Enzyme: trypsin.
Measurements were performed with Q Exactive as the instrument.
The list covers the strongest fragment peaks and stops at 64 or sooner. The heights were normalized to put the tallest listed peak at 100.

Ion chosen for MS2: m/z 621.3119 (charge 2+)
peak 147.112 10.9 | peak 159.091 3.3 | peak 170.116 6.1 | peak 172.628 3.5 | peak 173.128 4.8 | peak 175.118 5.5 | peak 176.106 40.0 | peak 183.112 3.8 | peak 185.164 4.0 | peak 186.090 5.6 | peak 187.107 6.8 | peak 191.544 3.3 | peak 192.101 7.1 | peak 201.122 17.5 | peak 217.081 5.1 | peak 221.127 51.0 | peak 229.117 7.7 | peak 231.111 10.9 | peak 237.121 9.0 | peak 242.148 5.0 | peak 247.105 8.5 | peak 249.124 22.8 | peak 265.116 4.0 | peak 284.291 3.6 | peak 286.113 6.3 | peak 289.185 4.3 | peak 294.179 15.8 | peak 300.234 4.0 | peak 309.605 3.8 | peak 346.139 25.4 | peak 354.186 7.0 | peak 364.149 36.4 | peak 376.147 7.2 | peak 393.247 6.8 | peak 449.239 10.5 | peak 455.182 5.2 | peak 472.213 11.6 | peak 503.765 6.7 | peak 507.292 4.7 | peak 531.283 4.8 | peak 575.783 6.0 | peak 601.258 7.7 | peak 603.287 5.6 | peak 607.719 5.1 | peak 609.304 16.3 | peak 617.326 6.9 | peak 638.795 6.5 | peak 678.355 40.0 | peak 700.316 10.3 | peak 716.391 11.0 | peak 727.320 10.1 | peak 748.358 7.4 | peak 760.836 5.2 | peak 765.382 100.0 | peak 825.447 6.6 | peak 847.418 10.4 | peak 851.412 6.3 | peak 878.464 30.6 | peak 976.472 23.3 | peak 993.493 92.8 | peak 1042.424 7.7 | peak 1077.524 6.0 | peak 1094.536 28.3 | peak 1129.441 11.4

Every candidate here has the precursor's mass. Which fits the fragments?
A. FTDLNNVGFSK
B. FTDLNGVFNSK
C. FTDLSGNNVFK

Pick C, FTDLSGNNVFK. Matching the b and y ions to the spectrum gives 7 for A, 7 for B and 11 for C.

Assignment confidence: confident
What each peak is: y7 at 765.382, y9 at 993.493, a2 at 221.127, y6 at 678.355, b3 at 364.149, y8 at 878.464, y10 at 1094.536, b3-H2O at 346.139, y9-NH3 at 976.472, b2 at 249.124, int. LS at 201.122, y2 at 294.179, b2-H2O at 231.111, y1 at 147.112, int. DL at 229.117, y7-NH3 at 748.358, y3 at 393.247, int. GNN at 286.113, y10-NH3 at 1077.524, int. TD at 217.081, int. LS-CO at 173.128, y4 at 507.292, int. LS-H2O at 183.112